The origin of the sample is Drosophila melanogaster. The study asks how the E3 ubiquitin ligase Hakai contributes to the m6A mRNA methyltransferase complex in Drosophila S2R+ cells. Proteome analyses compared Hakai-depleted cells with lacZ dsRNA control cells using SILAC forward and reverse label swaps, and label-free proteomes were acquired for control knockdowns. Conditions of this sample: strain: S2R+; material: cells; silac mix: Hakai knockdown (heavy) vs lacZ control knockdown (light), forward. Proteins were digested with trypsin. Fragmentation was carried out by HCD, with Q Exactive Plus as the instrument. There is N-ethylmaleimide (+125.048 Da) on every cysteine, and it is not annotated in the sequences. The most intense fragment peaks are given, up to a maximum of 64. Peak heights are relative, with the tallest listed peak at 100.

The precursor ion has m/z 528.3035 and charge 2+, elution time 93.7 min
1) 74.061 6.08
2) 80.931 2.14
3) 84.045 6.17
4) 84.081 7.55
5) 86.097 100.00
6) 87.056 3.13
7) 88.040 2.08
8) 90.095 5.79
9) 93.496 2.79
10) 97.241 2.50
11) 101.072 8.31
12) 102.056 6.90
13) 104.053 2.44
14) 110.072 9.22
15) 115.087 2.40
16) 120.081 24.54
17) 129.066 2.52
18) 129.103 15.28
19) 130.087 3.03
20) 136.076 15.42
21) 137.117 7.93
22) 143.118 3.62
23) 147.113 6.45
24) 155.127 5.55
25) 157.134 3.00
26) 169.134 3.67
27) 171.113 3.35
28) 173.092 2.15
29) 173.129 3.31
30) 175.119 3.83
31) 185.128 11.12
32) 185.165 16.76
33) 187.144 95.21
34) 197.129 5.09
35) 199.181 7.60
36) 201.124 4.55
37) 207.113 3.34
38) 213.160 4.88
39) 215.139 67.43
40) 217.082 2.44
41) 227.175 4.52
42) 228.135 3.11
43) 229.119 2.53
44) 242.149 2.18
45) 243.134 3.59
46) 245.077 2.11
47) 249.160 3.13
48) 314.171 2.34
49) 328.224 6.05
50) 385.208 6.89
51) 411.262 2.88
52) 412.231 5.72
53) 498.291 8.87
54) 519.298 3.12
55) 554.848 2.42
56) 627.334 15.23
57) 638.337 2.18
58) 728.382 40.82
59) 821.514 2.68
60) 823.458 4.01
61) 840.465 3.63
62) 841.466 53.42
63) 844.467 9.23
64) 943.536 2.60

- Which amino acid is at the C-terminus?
  R, that is, arginine.

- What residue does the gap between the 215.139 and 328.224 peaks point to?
  A gap of 113.085 fits leucine or isoleucine (L/I), residue mass 113.084.

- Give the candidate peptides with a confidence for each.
  TLLTELAER(+10), probability 99%

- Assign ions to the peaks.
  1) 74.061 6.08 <a1>
2) 80.931 2.14 <n/a>
3) 84.045 6.17 <imm E-H2O>
4) 84.081 7.55 <n/a>
5) 86.097 100.00 <imm L/I>
6) 87.056 3.13 <n/a>
7) 88.040 2.08 <n/a>
8) 90.095 5.79 <n/a>
9) 93.496 2.79 <n/a>
10) 97.241 2.50 <n/a>
11) 101.072 8.31 <n/a>
12) 102.056 6.90 <imm E>
13) 104.053 2.44 <n/a>
14) 110.072 9.22 <n/a>
15) 115.087 2.40 <n/a>
16) 120.081 24.54 <n/a>
17) 129.066 2.52 <n/a>
18) 129.103 15.28 <n/a>
19) 130.087 3.03 <n/a>
20) 136.076 15.42 <n/a>
21) 137.117 7.93 <n/a>
22) 143.118 3.62 <n/a>
23) 147.113 6.45 <n/a>
24) 155.127 5.55 <n/a>
25) 157.134 3.00 <n/a>
26) 169.134 3.67 <n/a>
27) 171.113 3.35 <n/a>
28) 173.092 2.15 <n/a>
29) 173.129 3.31 <n/a>
30) 175.119 3.83 <n/a>
31) 185.128 11.12 <y1>
32) 185.165 16.76 <n/a>
33) 187.144 95.21 <a2>
34) 197.129 5.09 <b2-H2O>
35) 199.181 7.60 <int(LL-CO)>
36) 201.124 4.55 <n/a>
37) 207.113 3.34 <n/a>
38) 213.160 4.88 <n/a>
39) 215.139 67.43 <b2>
40) 217.082 2.44 <n/a>
41) 227.175 4.52 <int(LL)>
42) 228.135 3.11 <n/a>
43) 229.119 2.53 <n/a>
44) 242.149 2.18 <n/a>
45) 243.134 3.59 <int(EL)>
46) 245.077 2.11 <n/a>
47) 249.160 3.13 <n/a>
48) 314.171 2.34 <y2>
49) 328.224 6.05 <b3>
50) 385.208 6.89 <y3>
51) 411.262 2.88 <b4-H2O>
52) 412.231 5.72 <y7-H2O++>
53) 498.291 8.87 <y4>
54) 519.298 3.12 <parent-H2O++>
55) 554.848 2.42 <n/a>
56) 627.334 15.23 <y5>
57) 638.337 2.18 <n/a>
58) 728.382 40.82 <y6>
59) 821.514 2.68 <n/a>
60) 823.458 4.01 <y7-H2O>
61) 840.465 3.63 <n/a>
62) 841.466 53.42 <y7>
63) 844.467 9.23 <n/a>
64) 943.536 2.60 <n/a>

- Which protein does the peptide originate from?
  Dementin, isoform H (Dmtn, E1JJ71), residues 483 to 491.

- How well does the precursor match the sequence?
  The calculated m/z equals 528.3022; accordingly, the error equals +2.5 ppm.

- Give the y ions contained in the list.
  y1, y2, y3, y4, y5, y6 and y7.